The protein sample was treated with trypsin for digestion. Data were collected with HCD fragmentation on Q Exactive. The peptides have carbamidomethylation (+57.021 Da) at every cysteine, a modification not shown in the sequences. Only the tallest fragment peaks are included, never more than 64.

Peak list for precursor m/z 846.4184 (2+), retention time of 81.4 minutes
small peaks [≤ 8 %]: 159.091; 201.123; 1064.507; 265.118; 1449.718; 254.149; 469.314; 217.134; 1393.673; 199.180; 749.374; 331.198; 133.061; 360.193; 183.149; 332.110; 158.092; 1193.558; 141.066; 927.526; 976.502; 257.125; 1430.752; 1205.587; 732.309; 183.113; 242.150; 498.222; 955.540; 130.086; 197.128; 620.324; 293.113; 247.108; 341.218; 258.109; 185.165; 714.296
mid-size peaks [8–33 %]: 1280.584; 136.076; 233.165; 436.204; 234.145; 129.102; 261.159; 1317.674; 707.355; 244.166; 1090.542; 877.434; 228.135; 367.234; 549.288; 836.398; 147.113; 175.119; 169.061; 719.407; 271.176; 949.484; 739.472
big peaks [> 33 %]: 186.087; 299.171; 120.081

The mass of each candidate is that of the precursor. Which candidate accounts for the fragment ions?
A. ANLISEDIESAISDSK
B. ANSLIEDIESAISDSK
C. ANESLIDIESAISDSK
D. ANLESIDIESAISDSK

ANLISEDIESAISDSK (A). How many b and y ions does each candidate match? 14 for A, 11 for B, 10 for C and 12 for D.

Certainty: confident
Ions assigned: y1-H2O = 129.102, y1-NH3 = 130.086, y1 = 147.113, a2 = 158.092, b2-NH3 = 169.061, int(IS-H2O) = 183.113, b2 = 186.087, int(IS) = 201.123, int(NL) = 228.135, y2 = 234.145, a3 = 271.176, b3 = 299.171, int(SED) = 332.110, int(NLI) = 341.218, y4 = 436.204, y5 = 549.288, y6 = 620.324, y7 = 707.355, y8 = 836.398, y9 = 949.484, y10 = 1064.507, y11 = 1193.558, y12 = 1280.584, y13 = 1393.673
Further peaks fit a co-eluting peptide: YEQGFITDPVVLSPK [z=2] - y2 = 244.166, b2 = 293.113, y3 = 331.198, y7 = 739.472, y9 = 955.540, b13 = 1449.718